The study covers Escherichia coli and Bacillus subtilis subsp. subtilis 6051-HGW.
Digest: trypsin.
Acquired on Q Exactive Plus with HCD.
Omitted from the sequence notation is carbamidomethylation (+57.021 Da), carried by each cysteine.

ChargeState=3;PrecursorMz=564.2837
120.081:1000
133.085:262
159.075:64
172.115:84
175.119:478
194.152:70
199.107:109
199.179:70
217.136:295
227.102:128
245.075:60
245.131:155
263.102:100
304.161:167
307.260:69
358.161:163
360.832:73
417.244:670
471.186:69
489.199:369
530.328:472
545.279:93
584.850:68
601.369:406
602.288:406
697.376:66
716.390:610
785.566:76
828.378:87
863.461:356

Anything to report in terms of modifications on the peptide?
No.

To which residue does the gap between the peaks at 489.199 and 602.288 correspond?
The match is leucine or isoleucine (L/I): gap 113.089, residue mass 113.084.

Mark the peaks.
m/z 120.081: F immonium
m/z 175.119: y1
m/z 199.107: PE-CO internal
m/z 217.136: a2
m/z 227.102: PE internal
m/z 245.075: ED internal
m/z 245.131: b2
m/z 263.102: FD internal
m/z 304.161: y2
m/z 358.161: LED internal
m/z 417.244: y3
m/z 471.186: b4-H2O
m/z 489.199: b4
m/z 530.328: y4
m/z 545.279: y9^2+
m/z 601.369: y5
m/z 602.288: b5
m/z 716.390: y6
m/z 828.378: b7
m/z 863.461: y7

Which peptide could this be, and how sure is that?
MLEDLPEFDALLER 0.99

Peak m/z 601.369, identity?
Ion y5 is the peak at m/z 601.369: the last 5 residues (ALLER), charge 1+.

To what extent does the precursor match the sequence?
Against the calculated m/z of 564.2834, the error is +0.5 ppm.

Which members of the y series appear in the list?
y1, y2, y3, y4, y5, y6, y7 and y9.